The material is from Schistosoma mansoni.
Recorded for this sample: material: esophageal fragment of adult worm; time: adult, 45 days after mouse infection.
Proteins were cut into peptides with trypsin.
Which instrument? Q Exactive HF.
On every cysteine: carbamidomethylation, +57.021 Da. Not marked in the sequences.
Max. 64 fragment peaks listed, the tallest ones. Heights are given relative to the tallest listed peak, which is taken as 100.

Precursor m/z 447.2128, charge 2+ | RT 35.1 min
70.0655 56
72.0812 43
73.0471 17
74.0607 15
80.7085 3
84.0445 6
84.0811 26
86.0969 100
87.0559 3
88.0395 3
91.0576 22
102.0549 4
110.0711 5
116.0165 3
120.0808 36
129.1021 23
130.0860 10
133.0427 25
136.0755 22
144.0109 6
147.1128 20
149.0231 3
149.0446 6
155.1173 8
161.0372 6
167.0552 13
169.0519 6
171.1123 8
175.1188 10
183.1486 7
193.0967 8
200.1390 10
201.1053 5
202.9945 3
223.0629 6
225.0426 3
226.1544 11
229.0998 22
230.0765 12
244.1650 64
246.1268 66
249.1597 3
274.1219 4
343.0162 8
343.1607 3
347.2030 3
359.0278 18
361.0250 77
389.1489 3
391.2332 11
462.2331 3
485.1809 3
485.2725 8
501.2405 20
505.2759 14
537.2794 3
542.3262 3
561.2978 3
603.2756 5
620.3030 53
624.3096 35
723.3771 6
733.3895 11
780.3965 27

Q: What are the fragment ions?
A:
- 147.1128: y1+
- 244.1650: y2+
- 391.2332: y3+
- 505.2759: y4+
- 620.3030: y5+
- 733.3895: y6+
- 274.1219: b2+
- 389.1489: b3+
- 129.1021: y1-H2O+
- 130.0860: y1-NH3+
- 226.1544: y2-H2O+
- 603.2756: y5-NH3+
- 485.1809: b4-H2O+
- 133.0427: a1+
- 246.1268: a2+
- 230.0765: int. DN
- 343.1607: int. LDN
- 70.0655: Imm-P
- 84.0811: Imm-K-NH3
- 86.0969: Imm-L/I
- 87.0559: Imm-N
- 88.0395: Imm-D
- 120.0808: Imm-F

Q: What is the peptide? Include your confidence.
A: CLDNFPK (99%)

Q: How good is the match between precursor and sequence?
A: From the calculated m/z, 447.2129, an error of -0.3 ppm follows.

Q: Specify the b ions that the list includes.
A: b2 and b3.